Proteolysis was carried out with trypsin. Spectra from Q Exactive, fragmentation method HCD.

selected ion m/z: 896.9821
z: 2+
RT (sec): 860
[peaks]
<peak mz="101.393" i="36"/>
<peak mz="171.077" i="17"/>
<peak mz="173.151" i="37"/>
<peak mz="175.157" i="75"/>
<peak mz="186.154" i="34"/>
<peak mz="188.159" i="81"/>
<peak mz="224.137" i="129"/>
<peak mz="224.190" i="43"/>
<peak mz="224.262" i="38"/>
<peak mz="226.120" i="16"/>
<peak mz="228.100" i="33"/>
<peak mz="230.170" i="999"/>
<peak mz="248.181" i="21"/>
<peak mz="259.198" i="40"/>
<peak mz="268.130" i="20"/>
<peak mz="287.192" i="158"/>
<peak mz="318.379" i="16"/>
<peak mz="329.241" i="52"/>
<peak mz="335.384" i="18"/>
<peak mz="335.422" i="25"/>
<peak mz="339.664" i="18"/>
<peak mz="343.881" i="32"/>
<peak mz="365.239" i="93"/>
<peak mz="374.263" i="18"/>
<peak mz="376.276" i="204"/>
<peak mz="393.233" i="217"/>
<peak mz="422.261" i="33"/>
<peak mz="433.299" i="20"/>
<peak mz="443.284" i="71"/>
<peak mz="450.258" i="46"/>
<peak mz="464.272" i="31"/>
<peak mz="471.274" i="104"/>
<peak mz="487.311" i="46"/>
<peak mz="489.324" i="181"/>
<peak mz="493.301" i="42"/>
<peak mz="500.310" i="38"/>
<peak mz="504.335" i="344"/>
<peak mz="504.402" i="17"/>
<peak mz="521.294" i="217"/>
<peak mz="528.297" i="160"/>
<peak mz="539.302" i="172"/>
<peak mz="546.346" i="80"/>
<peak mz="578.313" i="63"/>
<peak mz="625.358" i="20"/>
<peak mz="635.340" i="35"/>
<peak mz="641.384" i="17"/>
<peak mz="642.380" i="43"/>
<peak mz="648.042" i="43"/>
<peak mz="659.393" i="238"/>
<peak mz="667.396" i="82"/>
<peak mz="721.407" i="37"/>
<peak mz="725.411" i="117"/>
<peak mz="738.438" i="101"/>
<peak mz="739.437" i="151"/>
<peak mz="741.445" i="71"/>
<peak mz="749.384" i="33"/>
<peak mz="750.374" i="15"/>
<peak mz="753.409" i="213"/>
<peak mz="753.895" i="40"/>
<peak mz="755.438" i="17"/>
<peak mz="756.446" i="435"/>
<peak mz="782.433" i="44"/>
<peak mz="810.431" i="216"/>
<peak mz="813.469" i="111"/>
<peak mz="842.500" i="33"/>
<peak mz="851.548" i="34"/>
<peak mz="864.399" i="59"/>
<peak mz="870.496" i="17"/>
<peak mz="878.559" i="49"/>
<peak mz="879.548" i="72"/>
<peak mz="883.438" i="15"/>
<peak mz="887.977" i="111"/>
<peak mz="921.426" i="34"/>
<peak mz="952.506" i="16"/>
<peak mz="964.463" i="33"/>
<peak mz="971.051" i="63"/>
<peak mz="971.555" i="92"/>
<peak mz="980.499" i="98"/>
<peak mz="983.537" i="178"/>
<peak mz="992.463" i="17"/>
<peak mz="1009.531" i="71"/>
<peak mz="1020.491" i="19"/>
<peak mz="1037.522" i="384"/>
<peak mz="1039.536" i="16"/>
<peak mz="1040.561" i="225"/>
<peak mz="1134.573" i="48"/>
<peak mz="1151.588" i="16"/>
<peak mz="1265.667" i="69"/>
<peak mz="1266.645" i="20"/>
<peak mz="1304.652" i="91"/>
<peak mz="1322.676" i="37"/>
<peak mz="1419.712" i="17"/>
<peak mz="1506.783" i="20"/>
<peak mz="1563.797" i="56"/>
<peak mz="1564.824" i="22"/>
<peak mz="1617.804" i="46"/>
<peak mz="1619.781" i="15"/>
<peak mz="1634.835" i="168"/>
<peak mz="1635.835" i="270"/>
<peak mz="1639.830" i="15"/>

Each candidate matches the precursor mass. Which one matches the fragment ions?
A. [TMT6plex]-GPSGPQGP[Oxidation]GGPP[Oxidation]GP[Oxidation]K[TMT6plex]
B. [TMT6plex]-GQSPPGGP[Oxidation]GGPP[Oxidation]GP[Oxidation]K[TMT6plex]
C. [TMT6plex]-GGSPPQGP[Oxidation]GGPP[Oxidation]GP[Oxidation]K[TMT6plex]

Select A ([TMT6plex]-GPSGPQGP[Oxidation]GGPP[Oxidation]GP[Oxidation]K[TMT6plex]).

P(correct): 0.90
Matched peaks:
171.08 internal-GP[Oxidation]
226.12 internal-PQ
228.10 internal-GP[Oxidation]G
230.17 whole tag
259.20 a1
268.13 internal-GPP[Oxidation]
287.19 b1
376.28 y1
443.28 a3
471.27 b3
489.32 y2
528.30 b4
546.35 y3
625.36 b5
641.38 y4-H2O
659.39 y4
725.41 a6
753.41 b6
753.90 y14++
756.45 y5
782.43 a7
810.43 b7
813.47 y6
870.50 y7
887.98 p-H2O++
952.51 a9
980.50 b9
983.54 y8
1009.53 a10
1020.49 b10-NH3
1037.52 b10
1040.56 y9
1134.57 b11
1151.59 y10-NH3
1265.67 y11
1304.65 b13
1322.68 y12
1506.78 y14